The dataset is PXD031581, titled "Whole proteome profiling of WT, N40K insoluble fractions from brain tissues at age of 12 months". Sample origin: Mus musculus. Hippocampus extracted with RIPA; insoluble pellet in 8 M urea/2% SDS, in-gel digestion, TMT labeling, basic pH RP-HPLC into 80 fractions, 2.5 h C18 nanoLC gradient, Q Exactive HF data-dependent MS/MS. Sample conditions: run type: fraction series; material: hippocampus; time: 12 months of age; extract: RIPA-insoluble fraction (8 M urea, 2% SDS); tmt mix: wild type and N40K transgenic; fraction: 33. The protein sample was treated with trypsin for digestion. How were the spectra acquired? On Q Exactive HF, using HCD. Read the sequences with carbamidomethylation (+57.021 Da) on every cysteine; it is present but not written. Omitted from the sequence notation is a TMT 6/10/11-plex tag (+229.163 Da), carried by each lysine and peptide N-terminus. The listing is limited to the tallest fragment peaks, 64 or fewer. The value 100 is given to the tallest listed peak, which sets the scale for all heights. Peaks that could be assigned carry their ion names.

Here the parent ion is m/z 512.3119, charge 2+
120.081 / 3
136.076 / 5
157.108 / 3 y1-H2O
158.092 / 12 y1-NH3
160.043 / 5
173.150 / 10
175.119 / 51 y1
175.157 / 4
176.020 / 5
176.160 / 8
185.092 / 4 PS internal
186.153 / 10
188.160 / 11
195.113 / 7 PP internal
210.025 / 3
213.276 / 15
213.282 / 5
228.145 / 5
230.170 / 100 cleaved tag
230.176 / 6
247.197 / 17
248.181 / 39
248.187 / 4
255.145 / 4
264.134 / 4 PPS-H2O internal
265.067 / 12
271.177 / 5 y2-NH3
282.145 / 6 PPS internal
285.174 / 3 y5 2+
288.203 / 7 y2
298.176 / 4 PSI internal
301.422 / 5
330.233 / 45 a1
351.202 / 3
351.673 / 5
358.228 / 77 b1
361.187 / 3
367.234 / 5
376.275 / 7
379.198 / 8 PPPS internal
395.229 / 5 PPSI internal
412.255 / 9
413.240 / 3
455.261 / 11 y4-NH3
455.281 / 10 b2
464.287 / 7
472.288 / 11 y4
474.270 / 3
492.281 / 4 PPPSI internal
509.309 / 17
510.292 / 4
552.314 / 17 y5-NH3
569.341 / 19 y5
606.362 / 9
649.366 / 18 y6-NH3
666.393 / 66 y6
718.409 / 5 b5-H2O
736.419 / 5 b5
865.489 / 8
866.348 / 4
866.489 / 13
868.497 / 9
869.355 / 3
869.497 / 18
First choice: QPPPSIR
Assignment confidence: firm, 98%
Alternative assignments: none in contention
Molecular formula: C43[13C]4H79N12[15N]O12; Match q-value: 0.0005; Source protein: Protein PRRC2C (Prrc2c, Q3TLH4); Position in protein: 1905-1911; Taxon: Mus musculus; Neutral mass: 1022.609 Da; Residues whose order the peaks leave open: P4-S5